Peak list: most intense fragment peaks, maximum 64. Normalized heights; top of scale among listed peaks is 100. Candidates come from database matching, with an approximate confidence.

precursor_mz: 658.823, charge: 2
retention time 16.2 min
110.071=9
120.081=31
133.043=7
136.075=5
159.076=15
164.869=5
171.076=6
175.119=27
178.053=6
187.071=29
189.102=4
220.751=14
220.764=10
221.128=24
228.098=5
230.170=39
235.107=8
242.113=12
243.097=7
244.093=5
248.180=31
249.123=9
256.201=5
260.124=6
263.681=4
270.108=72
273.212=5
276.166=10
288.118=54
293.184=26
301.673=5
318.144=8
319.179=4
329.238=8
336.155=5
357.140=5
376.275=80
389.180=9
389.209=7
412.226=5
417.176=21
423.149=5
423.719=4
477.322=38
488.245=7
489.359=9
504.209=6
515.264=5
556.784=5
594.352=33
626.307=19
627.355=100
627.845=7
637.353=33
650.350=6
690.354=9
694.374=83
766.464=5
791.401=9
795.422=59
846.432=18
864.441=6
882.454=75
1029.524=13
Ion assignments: 694.37 y4, 376.28 y1, 882.45 y6, 270.11 b3-H2O, 795.42 y5, 288.12 b3, 230.17 intact tag, 477.32 y2, 637.35 y3, 120.08 imm. F, 187.07 b2, 221.13 TF-CO internal, 417.18 b4-H2O, 159.08 a2, 1029.52 y7, 249.12 TF internal, 318.14 TFS-H2O internal, 235.11 FS internal, 389.21 y5-H2O^2+, 133.04 imm. C(cam), 864.44 y6-H2O, 504.21 b5-H2O, 260.12 a3, 515.26 y7^2+, 336.16 TFS internal, 556.78 y8-H2O^2+
Putative peptide: DATFSTGC[Carbamidomethyl]TK[TMT6plex] [0.99]
Mods: carbamidomethylation on C8 and a TMT 6/10/11-plex tag on K10 | Molecular formula: C52[13C]4H90N13[15N]O20S | Bond coverage: 8 of 9 | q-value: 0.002 | Organism: Oceanidesulfovibrio marinus | Measured neutral mass: 1315.631 Da | Order not shown by the fragments: D1-A2

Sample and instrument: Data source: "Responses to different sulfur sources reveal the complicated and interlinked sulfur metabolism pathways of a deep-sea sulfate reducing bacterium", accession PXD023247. Sample source (organism): Oceanidesulfovibrio marinus. Recorded for this sample: run type: fraction series; strain: CS1; material: cells. The peptides come from proteins digested with trypsin. Setup: Q Exactive Plus, HCD.